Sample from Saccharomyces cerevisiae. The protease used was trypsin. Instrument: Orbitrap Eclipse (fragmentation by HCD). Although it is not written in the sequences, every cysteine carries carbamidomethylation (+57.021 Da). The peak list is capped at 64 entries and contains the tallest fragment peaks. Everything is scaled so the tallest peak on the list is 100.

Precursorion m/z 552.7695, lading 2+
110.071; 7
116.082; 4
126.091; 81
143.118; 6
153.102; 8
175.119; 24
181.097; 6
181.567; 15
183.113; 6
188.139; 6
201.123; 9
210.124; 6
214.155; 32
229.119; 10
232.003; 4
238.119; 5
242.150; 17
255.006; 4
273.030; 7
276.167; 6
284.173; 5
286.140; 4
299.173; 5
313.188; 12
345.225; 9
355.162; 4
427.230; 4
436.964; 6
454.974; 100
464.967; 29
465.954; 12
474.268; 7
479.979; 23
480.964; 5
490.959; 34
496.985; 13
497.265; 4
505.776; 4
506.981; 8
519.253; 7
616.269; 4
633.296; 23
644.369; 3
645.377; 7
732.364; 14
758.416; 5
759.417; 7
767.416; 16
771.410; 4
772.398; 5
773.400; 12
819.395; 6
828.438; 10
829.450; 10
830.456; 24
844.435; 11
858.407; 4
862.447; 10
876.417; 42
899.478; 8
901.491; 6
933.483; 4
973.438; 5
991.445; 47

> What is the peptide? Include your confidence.
IDGSVNNETR, firm

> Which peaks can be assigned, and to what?
- 991.45: y9
- 876.42: y8
- 175.12: y1
- 633.30: y5
- 732.36: y6
- 229.12: b2
- 201.12: a2
- 519.25: y4
- 819.40: y7
- 276.17: y2
- 973.44: y9-H2O
- 355.16: b4-H2O
- 616.27: y5-NH3
- 286.14: b3
- 858.41: y8-H2O

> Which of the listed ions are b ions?
b2 and b3.

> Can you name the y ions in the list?
y1, y2, y4, y5, y6, y7, y8 and y9.

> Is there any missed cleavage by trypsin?
No, none.